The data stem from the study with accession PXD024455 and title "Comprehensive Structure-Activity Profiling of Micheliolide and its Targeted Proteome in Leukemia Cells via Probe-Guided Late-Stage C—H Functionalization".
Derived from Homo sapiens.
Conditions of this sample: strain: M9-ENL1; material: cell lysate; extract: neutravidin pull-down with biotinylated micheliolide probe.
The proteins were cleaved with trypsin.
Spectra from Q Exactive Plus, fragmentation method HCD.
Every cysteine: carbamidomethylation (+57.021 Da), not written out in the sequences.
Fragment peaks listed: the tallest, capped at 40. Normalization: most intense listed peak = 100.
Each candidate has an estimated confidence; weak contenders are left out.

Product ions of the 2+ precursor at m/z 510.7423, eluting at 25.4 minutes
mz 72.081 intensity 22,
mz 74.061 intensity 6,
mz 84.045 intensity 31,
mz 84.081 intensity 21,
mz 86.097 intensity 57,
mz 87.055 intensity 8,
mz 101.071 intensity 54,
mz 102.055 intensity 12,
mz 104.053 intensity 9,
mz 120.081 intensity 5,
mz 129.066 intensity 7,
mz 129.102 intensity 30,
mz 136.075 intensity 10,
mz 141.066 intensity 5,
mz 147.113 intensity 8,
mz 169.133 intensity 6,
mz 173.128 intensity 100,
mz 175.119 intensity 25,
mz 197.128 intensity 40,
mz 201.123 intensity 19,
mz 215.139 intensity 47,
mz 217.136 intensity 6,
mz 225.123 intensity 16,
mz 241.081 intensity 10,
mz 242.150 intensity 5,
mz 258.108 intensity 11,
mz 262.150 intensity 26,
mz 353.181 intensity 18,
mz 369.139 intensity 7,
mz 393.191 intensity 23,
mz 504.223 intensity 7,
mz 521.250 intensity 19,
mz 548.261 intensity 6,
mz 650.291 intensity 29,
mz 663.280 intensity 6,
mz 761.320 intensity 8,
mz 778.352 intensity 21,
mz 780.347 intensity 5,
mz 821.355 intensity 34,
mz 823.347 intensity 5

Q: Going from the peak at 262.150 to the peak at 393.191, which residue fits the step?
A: A difference of 131.041 is observed; it matches methionine (M), residue mass 131.040.

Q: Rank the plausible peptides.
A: ELQEQMSR, 99%

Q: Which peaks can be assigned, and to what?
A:
imm E-H2O: 84.045
imm L/I: 86.097
imm Q: 101.071
a1: 102.055
imm M: 104.053
y1: 175.119
a2: 215.139
b2-H2O: 225.123
int(LQ): 242.150
int(QE): 258.108
y2: 262.150
b3-H2O: 353.181
y3: 393.191
y4-NH3: 504.223
y4: 521.250
y5: 650.291
y6-NH3: 761.320
y6: 778.352

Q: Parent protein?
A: eIF5-mimic protein 2 (BZW1, Q7L1Q6), residues 260 to 267.

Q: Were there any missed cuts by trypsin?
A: No missed cleavages.